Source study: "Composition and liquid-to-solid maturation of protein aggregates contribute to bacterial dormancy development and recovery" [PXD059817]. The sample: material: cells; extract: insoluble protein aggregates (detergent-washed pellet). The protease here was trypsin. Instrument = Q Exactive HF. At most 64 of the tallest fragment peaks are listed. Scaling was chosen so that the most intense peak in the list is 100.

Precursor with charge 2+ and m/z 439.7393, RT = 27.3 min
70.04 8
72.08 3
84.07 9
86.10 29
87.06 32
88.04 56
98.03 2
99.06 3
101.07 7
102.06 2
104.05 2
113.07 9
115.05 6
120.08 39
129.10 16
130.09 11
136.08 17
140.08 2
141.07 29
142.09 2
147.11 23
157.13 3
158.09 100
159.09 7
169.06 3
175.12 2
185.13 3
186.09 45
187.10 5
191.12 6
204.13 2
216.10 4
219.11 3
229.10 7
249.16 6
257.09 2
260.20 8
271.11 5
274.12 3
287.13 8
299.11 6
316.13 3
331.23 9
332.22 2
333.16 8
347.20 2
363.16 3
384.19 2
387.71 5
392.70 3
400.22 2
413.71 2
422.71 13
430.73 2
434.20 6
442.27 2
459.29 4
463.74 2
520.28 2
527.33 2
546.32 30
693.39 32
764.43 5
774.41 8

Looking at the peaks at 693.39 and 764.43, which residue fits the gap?
A residue mass of 71.04, that of alanine (A), matches the observed gap of 71.04.

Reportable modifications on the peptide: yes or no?
None to report.

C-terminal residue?
K (lysine).

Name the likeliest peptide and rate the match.
NAFSQALK (prob. 99%)

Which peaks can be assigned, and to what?
147.11	y1
260.20	y2
331.23	y3
459.29	y4
546.32	y5
693.39	y6
347.20	y6++
764.43	y7
186.09	b2
333.16	b3
129.10	y1-H2O
130.09	y1-NH3
442.27	y4-NH3
316.13	b3-NH3
158.09	a2
430.73	parent-H2O++
191.12	internal AF-CO
216.10	internal SQ
219.11	internal AF
287.13	internal SQA
363.16	internal FSQ
400.22	internal SQAL
434.20	internal AFSQ
86.10	imm. L/I
120.08	imm. F
159.09	a2 isotope